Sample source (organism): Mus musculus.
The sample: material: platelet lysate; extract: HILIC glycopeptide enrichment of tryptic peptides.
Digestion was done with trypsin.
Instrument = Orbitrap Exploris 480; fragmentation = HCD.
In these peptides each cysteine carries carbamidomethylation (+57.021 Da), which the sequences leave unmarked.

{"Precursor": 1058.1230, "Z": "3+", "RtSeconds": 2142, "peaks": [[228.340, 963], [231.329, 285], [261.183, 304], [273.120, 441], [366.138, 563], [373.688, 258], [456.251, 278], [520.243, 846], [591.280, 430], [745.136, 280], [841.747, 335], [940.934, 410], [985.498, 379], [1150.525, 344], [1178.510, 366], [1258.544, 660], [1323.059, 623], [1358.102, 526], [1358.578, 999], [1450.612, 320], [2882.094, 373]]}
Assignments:
y4: 520.243
y5: 591.280
y10: 1150.525
y17^2+: 940.934
y24^2+: 1358.102
y26^2+: 1450.612
b3: 273.120
Possible identities:
1. NSAGQAECSCQVTVDDAQTSENTKAPEM[Oxidation]K (60%)
Measured neutral mass: 3171.347 Da